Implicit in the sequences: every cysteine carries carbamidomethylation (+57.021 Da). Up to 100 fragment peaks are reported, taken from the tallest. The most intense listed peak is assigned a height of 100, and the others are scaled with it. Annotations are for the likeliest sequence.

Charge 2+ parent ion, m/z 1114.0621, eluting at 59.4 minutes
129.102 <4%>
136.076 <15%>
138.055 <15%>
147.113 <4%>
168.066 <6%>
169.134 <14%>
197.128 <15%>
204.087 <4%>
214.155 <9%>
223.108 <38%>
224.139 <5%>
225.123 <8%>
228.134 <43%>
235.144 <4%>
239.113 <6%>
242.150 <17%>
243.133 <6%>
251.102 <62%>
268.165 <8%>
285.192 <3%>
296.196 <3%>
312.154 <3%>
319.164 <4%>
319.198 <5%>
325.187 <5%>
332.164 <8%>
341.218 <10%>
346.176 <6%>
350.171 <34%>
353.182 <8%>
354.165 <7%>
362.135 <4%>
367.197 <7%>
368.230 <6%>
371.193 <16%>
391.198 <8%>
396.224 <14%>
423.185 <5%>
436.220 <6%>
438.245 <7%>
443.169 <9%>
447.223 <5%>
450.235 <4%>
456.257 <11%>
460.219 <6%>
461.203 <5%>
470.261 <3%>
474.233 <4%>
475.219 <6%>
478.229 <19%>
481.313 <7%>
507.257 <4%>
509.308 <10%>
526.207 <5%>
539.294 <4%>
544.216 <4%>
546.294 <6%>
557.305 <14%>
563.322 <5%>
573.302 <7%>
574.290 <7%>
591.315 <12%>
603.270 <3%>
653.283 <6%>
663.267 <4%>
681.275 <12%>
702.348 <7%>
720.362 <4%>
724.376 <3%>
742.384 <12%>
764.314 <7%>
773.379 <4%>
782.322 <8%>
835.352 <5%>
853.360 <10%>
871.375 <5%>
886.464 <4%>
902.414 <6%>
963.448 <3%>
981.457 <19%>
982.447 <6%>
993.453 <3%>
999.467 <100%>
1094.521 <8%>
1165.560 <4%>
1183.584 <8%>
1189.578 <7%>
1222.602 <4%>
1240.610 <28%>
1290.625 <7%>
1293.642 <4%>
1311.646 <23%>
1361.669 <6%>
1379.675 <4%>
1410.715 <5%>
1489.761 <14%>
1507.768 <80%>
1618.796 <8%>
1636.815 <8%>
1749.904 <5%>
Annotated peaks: 147.113 = y1; 319.198 = y3; 456.257 = y4; 557.305 = y5; 742.384 = y7; 902.414 = y8; 999.467 = y9; 1183.584 = y11; 1240.610 = y12; 1311.646 = y13; 1410.715 = y14; 1507.768 = y15; 1636.815 = y16; 1749.904 = y17; 251.102 = b2; 350.171 = b3; 478.229 = b4; 591.315 = b5; 720.362 = b6; 129.102 = y1-H2O; 438.245 = y4-H2O; 539.294 = y5-H2O; 724.376 = y7-H2O; 981.457 = y9-H2O; 982.447 = y9-NH3; 1222.602 = y12-H2O; 1293.642 = y13-H2O; 1489.761 = y15-H2O; 1618.796 = y16-H2O; 332.164 = b3-H2O; 460.219 = b4-H2O; 461.203 = b4-NH3; 573.302 = b5-H2O; 574.290 = b5-NH3; 702.348 = b6-H2O; 223.108 = a2; 450.235 = a4; 563.322 = a5; 169.134 = int PV-CO; 197.128 = int PV; 214.155 = int QL-CO; 225.123 = int LE-H2O; 228.134 = int VQ; 239.113 = int TH; 242.150 = int QL; 243.133 = int LE; 268.165 = int PVA; 325.187 = int PVAG; 341.218 = int VQL; 353.182 = int QLE-H2O; 371.193 = int QLE; 391.198 = int YVQ; 396.224 = int PVAGA; 443.169 = int PCGQ; 470.261 = int VQLE; 509.308 = int PVAGAL; 544.216 = int PCGQT; 681.275 = int PCGQTH; 136.076 = immonium Y
Best hit: SYVQLEPVAGALPCGQTHTAK
P(correct): 99%
Other possibilities: nothing close
Molecular formula: C97H155N27O31S
Calculated monoisotopic mass: 2226.1103 Da
Precursor mass error: -0.3 ppm
Share of listed intensity explained: 79%
Bond coverage: 16 of 20
Observed mass: 2226.110 Da
Residues whose order the peaks leave open: S1-Y2, A11-L12, G15-Q16, T19-A20

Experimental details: enzyme=trypsin. The instrument in this experiment was Q Exactive.